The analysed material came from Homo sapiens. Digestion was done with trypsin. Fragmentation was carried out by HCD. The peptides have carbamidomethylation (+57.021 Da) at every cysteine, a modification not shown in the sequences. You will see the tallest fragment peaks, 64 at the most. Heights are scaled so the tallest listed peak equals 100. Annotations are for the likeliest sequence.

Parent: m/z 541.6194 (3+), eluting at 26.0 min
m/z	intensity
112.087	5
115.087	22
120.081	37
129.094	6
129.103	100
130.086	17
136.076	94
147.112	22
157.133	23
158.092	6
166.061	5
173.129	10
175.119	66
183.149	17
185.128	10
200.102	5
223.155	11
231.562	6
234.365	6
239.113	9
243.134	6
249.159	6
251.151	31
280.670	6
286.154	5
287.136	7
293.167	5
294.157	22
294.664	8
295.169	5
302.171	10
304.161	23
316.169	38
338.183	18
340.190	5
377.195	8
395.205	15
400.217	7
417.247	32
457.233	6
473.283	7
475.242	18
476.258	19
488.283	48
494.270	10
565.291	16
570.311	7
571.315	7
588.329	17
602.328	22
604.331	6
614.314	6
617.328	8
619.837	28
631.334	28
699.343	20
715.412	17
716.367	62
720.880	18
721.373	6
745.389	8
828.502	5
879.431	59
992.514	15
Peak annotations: 112.087 -> R-NH3 immonium, 129.103 -> a1, 136.076 -> Y immonium, 157.133 -> AL-CO internal, 158.092 -> y1-NH3, 175.119 -> y1, 185.128 -> AL internal, 223.155 -> HL-CO internal, 239.113 -> HT internal, 243.134 -> LE internal, 251.151 -> HL internal, 286.154 -> y2-H2O, 287.136 -> y2-NH3, 294.157 -> b2, 304.161 -> y2, 316.169 -> b5²⁺, 338.183 -> HTV internal, 377.195 -> b3-H2O, 395.205 -> b3, 400.217 -> y3-NH3, 417.247 -> y3, 475.242 -> HTVH internal, 476.258 -> b4-H2O, 488.283 -> y4, 494.270 -> b4, 565.291 -> y9²⁺, 602.328 -> y5, 631.334 -> b5, 699.343 -> y6-NH3, 716.367 -> y6, 879.431 -> y7, 992.514 -> y8
Candidate sequences:
#1 (carb)-LHTVHLYNNALER (0.99)
Chemical formula: C71H111N23O21
Monoisotopic mass: 1621.8325 Da
Share of listed intensity explained: 71%
Backbone bonds with an ion: 11 of 12
Precursor neutral mass: 1621.836 Da